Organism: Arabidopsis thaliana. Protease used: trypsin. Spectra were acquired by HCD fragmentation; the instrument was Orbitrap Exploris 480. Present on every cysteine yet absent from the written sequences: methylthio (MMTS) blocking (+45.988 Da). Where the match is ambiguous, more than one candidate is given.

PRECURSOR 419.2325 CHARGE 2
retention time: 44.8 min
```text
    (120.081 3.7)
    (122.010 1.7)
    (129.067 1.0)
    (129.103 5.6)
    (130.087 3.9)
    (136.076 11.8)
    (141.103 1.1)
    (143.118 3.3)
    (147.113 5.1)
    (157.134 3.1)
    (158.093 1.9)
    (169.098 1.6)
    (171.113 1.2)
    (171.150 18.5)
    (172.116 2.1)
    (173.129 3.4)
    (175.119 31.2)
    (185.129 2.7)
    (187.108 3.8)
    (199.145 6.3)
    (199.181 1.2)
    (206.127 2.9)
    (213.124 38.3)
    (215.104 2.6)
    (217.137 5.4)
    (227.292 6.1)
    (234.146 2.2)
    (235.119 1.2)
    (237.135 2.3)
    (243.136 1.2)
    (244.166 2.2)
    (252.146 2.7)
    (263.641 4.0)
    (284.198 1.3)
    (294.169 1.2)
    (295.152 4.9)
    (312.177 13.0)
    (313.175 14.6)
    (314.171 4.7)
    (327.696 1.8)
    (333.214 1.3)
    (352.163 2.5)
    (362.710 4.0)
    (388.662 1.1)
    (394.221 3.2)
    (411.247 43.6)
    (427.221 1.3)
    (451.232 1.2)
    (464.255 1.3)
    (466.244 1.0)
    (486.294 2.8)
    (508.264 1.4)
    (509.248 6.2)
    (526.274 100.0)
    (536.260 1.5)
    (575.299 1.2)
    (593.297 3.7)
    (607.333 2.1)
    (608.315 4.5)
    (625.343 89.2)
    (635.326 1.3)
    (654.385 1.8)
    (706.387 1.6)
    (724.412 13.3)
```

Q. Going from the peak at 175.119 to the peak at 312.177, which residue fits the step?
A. That is a gap of 137.058, so it matches histidine (H) (residue mass 137.059).

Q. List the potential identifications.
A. [+42.0106]-AVVDVHR
Probability: 0.99
Not ruled out: none close

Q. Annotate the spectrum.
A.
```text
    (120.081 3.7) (unassigned)
    (122.010 1.7) (unassigned)
    (129.067 1.0) (unassigned)
    (129.103 5.6) (unassigned)
    (130.087 3.9) (unassigned)
    (136.076 11.8) (unassigned)
    (141.103 1.1) (unassigned)
    (143.118 3.3) (unassigned)
    (147.113 5.1) (unassigned)
    (157.134 3.1) (unassigned)
    (158.093 1.9) (y1-NH3)
    (169.098 1.6) (unassigned)
    (171.113 1.2) (unassigned)
    (171.150 18.5) (int(VV-CO))
    (172.116 2.1) (unassigned)
    (173.129 3.4) (unassigned)
    (175.119 31.2) (y1)
    (185.129 2.7) (a2)
    (187.108 3.8) (int(VD-CO))
    (199.145 6.3) (int(VV))
    (199.181 1.2) (unassigned)
    (206.127 2.9) (unassigned)
    (213.124 38.3) (b2)
    (215.104 2.6) (int(VD))
    (217.137 5.4) (unassigned)
    (227.292 6.1) (unassigned)
    (234.146 2.2) (unassigned)
    (235.119 1.2) (unassigned)
    (237.135 2.3) (int(VH))
    (243.136 1.2) (unassigned)
    (244.166 2.2) (unassigned)
    (252.146 2.7) (unassigned)
    (263.641 4.0) (y4^2+)
    (284.198 1.3) (a3)
    (294.169 1.2) (y2-H2O)
    (295.152 4.9) (y2-NH3)
    (312.177 13.0) (y2)
    (313.175 14.6) (y5^2+)
    (314.171 4.7) (int(VVD))
    (327.696 1.8) (unassigned)
    (333.214 1.3) (unassigned)
    (352.163 2.5) (int(DVH))
    (362.710 4.0) (y6^2+)
    (388.662 1.1) (unassigned)
    (394.221 3.2) (y3-NH3)
    (411.247 43.6) (y3)
    (427.221 1.3) (b4)
    (451.232 1.2) (int(VDVH))
    (464.255 1.3) (unassigned)
    (466.244 1.0) (unassigned)
    (486.294 2.8) (unassigned)
    (508.264 1.4) (y4-H2O)
    (509.248 6.2) (y4-NH3)
    (526.274 100.0) (y4)
    (536.260 1.5) (unassigned)
    (575.299 1.2) (unassigned)
    (593.297 3.7) (unassigned)
    (607.333 2.1) (y5-H2O)
    (608.315 4.5) (y5-NH3)
    (625.343 89.2) (y5)
    (635.326 1.3) (unassigned)
    (654.385 1.8) (unassigned)
    (706.387 1.6) (unassigned)
    (724.412 13.3) (y6)
```

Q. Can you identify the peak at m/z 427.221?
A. m/z: 427.221 | Ion: b4 | Description: the first 4 residues (AVVD), charge 1+